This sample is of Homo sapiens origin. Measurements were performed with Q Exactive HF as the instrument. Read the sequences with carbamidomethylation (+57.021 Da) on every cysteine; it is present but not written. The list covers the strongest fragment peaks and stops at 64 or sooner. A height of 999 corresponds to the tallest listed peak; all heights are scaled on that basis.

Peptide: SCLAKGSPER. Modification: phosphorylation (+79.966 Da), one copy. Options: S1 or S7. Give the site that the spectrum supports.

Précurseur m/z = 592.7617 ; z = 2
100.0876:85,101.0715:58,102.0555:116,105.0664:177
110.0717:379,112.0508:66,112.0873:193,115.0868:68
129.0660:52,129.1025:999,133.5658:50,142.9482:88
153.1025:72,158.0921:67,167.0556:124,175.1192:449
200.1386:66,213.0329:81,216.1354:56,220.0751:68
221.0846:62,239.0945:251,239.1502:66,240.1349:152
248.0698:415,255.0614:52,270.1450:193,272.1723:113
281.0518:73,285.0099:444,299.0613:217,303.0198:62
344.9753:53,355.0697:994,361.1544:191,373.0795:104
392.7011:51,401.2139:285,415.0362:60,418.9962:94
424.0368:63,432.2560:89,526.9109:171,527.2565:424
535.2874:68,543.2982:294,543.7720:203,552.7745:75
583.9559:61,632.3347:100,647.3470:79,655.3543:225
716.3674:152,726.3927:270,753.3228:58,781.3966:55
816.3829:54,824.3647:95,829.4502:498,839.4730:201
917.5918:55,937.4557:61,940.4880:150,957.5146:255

S7 is the modified position, so the peptide reads SCLAKGS[Phospho]PER. Supporting ion data: b2 at 248.0698, b3 at 361.1544 and y7 at 824.3647. Fit: S7, not S1.

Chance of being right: 99%
Assignments:
* 102.0555 = imm E
* 112.0873 = imm R-NH3
* 158.0921 = y1-NH3
* 175.1192 = y1
* 220.0751 = a2
* 248.0698 = b2
* 361.1544 = b3
* 401.2139 = y3
* 527.2565 = y5-H3PO4
* 543.7720 = prec-H3PO4 2+
* 655.3543 = y6-H3PO4
* 726.3927 = y7-H3PO4
* 753.3228 = y6
* 824.3647 = y7
* 839.4730 = y8-H3PO4
* 937.4557 = y8